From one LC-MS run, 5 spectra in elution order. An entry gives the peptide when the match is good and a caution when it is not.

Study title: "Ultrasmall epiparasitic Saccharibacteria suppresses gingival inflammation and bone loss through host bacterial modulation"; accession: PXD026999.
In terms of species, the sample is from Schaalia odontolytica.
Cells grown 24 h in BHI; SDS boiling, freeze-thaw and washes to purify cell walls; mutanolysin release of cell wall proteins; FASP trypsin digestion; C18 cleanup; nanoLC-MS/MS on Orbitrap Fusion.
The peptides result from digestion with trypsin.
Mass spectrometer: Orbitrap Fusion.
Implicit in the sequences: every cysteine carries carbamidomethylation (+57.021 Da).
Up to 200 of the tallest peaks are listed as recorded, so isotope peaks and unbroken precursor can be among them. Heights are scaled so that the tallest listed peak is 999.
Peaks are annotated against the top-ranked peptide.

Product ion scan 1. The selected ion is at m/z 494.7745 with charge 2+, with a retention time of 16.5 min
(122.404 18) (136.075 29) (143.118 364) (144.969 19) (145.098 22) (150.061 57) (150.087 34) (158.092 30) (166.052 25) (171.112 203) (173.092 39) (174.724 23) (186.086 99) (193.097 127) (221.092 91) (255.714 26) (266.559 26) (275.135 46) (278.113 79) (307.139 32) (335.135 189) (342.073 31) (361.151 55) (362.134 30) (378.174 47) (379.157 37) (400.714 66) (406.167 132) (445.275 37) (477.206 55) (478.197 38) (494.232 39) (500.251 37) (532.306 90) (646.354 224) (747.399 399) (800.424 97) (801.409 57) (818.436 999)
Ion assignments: 143.12 -> a2 | 145.10 -> internal-AT-28 | 158.09 -> internal-GQ-28 | 171.11 -> b2 | 173.09 -> internal-AT | 186.09 -> internal-GQ | 400.71 -> y8-18^2 | 445.28 -> y4 | 532.31 -> y5 | 646.35 -> y6 | 747.40 -> y7 | 800.42 -> y8-18 | 801.41 -> y8-17 | 818.44 -> y8
Top candidate: AVATNSGQIK
How sure: 99%
Theoretical neutral mass: 987.5349 Da
Error: -0.5 ppm
Source protein: Enolase (eno, A0A2X0U5Q7)
Position in protein: 398-407
Specificity: one end was not made by the enzyme
Residues whose order the peaks leave open: A1-V2, G7-K10

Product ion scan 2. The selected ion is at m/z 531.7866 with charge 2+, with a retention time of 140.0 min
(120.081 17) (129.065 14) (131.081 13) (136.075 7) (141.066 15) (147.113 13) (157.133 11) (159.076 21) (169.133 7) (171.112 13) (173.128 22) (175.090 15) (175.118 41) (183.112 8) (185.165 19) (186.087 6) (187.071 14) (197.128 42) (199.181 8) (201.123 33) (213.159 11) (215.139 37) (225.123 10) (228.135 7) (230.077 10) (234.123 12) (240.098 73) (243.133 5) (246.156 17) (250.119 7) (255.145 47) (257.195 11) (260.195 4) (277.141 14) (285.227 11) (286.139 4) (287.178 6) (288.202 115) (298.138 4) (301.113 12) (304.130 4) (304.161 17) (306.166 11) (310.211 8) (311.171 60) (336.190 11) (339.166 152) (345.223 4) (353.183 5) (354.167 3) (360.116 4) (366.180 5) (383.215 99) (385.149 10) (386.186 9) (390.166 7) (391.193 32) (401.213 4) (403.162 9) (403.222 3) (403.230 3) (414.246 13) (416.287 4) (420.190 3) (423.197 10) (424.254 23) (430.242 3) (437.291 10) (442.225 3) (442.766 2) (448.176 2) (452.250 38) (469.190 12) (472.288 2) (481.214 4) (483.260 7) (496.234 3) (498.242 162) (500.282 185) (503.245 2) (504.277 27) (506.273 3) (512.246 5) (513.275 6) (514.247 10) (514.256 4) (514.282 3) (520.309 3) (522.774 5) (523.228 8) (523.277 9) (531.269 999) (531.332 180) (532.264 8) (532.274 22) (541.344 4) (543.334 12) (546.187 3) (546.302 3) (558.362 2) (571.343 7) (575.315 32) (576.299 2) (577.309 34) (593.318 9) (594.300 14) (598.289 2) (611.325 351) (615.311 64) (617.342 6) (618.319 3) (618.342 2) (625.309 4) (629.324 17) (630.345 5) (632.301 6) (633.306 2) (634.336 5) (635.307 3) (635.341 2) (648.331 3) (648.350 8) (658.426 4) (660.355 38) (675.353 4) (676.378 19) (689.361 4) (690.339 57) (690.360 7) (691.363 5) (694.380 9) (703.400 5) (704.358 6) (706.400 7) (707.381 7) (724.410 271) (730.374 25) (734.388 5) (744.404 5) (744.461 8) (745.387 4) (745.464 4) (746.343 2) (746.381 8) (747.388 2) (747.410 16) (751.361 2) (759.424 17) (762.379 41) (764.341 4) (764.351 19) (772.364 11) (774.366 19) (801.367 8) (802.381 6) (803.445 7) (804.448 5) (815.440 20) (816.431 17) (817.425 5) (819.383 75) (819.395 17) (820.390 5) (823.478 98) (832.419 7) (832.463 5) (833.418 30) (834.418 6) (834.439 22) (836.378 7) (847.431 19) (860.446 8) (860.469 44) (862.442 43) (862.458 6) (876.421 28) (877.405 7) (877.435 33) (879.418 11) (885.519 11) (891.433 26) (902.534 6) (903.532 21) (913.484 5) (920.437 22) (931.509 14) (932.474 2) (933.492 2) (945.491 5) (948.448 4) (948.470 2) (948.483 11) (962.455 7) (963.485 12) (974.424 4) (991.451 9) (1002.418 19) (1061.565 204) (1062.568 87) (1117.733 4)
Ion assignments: 136.08 -> Y immonium | 173.13 -> a2 | 175.12 -> y1 | 183.11 -> b2-18 | 201.12 -> b2 | 246.16 -> y2 | 298.14 -> b3-18 | 414.25 -> y4 | 522.77 -> parent-18^2 | 577.31 -> y5 | 676.38 -> y6 | 747.41 -> y7 | 862.44 -> y8 | 963.49 -> y9
Top candidate: VTDAVYPAAR
How sure: 90%
Theoretical neutral mass: 1061.5506 Da
Error: +7.6 ppm
Specificity: one end was not made by the enzyme
Residues whose order the peaks leave open: P7-A8

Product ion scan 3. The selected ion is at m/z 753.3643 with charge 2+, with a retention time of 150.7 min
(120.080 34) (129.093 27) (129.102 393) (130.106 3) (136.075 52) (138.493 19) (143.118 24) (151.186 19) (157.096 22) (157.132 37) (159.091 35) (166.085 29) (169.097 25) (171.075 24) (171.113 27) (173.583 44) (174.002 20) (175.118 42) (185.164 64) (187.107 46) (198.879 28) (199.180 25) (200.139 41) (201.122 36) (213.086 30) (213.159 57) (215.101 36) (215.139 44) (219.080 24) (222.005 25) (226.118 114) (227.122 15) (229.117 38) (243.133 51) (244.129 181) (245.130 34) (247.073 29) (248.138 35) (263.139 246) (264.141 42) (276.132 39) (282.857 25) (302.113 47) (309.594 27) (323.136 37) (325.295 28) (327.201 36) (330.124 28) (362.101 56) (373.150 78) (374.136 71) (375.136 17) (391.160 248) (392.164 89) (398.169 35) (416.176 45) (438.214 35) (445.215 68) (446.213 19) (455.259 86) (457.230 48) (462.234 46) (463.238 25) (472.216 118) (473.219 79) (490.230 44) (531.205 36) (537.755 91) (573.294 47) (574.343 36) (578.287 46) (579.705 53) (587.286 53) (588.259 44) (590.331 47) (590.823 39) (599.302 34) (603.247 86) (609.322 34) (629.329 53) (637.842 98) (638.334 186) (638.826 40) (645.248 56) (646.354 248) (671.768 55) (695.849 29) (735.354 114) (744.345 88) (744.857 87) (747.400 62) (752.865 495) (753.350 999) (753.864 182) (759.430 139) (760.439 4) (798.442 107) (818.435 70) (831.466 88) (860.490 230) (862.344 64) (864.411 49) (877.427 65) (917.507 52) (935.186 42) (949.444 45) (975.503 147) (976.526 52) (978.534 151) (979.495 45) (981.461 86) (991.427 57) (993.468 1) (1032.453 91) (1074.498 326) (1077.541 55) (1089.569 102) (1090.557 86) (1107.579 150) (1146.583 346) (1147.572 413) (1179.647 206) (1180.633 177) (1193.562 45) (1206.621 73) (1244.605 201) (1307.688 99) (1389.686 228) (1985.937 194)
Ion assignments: 175.12 -> y1 | 226.12 -> internal-GSV-18 | 227.12 -> internal-GSV-18 13C | 244.13 -> internal-GSV | 245.13 -> internal-GSV 13C | 398.17 -> b4-18 | 416.18 -> b4 | 629.33 -> y6-17 | 637.84 -> y12^2 | 645.25 -> b6 | 646.35 -> y6 | 744.35 -> parent-17^2 | 752.87 -> parent^2 | 759.43 -> y7 | 760.44 -> y7 13C | 860.49 -> y8 | 975.50 -> y9 | 1089.57 -> y10 | 1146.58 -> y11 | 1389.69 -> y13
Top candidate: DDKGNDTLGSVVER at M+1
How sure: 75%
Alternatives: DDKGN[Deamidated]DTLGSVVER, 20%
Deamidation and a 13C precursor both add about 1 Da.
Source protein: Elongation factor G (fusA, A0A0V8RY34)
Position in protein: 192-205

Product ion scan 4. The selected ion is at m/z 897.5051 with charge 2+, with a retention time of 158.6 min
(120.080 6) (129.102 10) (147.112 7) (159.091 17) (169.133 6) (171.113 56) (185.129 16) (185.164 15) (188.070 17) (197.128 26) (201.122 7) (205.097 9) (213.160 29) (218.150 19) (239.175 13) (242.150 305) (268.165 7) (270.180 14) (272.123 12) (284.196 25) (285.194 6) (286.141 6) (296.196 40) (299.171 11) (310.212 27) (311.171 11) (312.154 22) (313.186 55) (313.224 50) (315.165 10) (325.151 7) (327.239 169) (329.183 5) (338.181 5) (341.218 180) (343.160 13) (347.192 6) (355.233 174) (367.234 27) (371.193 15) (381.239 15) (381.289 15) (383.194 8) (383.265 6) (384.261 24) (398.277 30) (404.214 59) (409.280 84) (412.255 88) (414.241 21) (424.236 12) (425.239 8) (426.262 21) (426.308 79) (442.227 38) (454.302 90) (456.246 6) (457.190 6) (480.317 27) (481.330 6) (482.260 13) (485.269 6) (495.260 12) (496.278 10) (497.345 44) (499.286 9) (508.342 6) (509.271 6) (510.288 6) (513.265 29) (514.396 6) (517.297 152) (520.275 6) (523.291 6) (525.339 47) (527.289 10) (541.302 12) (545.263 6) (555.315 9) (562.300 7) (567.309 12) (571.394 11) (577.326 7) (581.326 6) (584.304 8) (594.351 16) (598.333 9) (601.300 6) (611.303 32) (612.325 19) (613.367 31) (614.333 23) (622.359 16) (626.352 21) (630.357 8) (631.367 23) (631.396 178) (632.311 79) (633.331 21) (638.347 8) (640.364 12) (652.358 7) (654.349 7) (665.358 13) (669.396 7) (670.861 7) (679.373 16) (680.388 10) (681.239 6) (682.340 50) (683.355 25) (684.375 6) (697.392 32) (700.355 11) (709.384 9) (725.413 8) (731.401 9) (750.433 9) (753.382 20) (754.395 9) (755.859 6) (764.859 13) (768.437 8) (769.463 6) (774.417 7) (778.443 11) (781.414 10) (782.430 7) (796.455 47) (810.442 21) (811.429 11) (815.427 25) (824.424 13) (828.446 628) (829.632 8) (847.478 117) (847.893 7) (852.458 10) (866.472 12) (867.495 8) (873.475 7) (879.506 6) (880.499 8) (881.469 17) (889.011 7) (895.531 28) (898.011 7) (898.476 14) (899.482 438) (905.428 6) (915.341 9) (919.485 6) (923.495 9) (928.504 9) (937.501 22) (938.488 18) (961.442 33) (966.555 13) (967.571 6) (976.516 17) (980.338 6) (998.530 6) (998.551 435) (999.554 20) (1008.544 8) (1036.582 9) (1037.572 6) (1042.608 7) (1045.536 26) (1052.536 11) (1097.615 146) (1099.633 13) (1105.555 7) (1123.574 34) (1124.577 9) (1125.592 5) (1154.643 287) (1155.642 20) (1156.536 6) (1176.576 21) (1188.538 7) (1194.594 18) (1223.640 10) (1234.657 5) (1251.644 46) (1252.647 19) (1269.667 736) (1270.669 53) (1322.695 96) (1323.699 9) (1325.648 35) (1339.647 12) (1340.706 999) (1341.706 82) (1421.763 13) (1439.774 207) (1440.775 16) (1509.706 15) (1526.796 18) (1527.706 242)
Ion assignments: 129.10 -> y1-18 | 147.11 -> y1 | 169.13 -> internal-PV-28 | 171.11 -> b2 | 185.13 -> internal-AL | 185.16 -> internal-LV-28 | 197.13 -> internal-PV | 201.12 -> y2-17 | 213.16 -> internal-LV | 218.15 -> y2 | 242.15 -> b3 | 268.17 -> internal-VAP | 270.18 -> internal-VVA | 272.12 -> internal-N[Deamidated]GV | 284.20 -> internal-ALV | 286.14 -> internal-VAN[Deamidated] | 312.15 -> internal-PVD | 327.24 -> a4 | 329.18 -> y3-18 | 341.22 -> internal-GALV | 343.16 -> internal-VAN[Deamidated]G | 347.19 -> y3 | 355.23 -> b4 | 367.23 -> internal-VVAP | 371.19 -> internal-N[Deamidated]GVV | 383.19 -> internal-APVD | 404.21 -> y4 | 425.24 -> internal-PVDL | 426.31 -> a5 | 454.30 -> b5 | 482.26 -> internal-PVDLG | 497.35 -> a6 | 499.29 -> y5-18 | 517.30 -> y5 | 525.34 -> b6 | 611.30 -> internal-PVDLGE | 622.36 -> b7-18 | 640.36 -> b7 | 669.40 -> a8 | 670.86 -> y14^2 | 679.37 -> b8-18 | 697.39 -> b8 | 778.44 -> b9-18 | 796.46 -> b9 | 810.44 -> y8-18 | 828.45 -> y8 | 881.47 -> y9-18 | 895.53 -> b10 | 899.48 -> y9 | 966.56 -> b11 | 998.55 -> y10 | 999.55 -> y10 13C | 1097.62 -> y11 | 1154.64 -> y12 | 1155.64 -> y12 13C | 1269.67 -> y13 | 1270.67 -> y13 13C | 1322.70 -> y14-18 | 1323.70 -> y14-18 13C | 1340.71 -> y14 | 1341.71 -> y14 13C | 1421.76 -> y15-18 | 1439.77 -> y15 | 1440.78 -> y15 13C
Top candidate: LGALVAN[Deamidated]GVVAPVDLGEAK
How sure: 99%
Theoretical neutral mass: 1792.9935 Da
Error: +1.2 ppm
Residues whose order the peaks leave open: L1-G2, P12-D14

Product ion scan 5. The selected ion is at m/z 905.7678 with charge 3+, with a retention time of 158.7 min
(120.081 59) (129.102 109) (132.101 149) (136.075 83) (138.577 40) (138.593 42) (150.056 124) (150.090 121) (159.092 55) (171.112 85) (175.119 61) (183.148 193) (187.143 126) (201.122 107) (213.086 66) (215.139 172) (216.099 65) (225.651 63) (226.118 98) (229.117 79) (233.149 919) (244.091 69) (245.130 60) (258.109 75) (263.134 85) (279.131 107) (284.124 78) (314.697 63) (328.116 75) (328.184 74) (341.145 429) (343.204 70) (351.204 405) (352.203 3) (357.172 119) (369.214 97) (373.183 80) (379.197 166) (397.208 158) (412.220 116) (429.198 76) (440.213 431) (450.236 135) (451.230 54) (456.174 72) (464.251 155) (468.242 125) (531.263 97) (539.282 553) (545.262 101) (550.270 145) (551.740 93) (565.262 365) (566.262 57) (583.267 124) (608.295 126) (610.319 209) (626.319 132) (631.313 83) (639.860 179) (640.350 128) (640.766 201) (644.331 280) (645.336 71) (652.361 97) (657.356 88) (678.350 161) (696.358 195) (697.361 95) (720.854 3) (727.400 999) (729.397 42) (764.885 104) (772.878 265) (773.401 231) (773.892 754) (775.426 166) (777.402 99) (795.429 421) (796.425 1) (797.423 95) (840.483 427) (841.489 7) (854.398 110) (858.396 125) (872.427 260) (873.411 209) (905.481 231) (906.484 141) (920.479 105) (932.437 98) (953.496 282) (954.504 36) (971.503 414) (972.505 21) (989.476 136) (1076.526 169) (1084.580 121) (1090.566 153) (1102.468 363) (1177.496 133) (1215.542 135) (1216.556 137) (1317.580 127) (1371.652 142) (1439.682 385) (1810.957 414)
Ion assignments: 132.10 -> y1 | 215.14 -> y2-18 | 233.15 -> y2 | 284.12 -> b3 | 369.21 -> a4 | 379.20 -> b4-18 | 397.21 -> b4 | 450.24 -> b5-18 | 468.24 -> b5 | 565.26 -> b6-18 | 566.26 -> b6-18 13C | 583.27 -> b6 | 678.35 -> b7-18 | 696.36 -> b7 | 697.36 -> b7 13C | 777.40 -> b8-18 | 795.43 -> b8
Top candidate: EGPIADLVQTEDPDATKDNTSGDITL
How sure: 90%
Theoretical neutral mass: 2714.2770 Da
Error: +1.7 ppm
Specificity: one end was not made by the enzyme
Residues whose order the peaks leave open: E1-P3, Q9-I24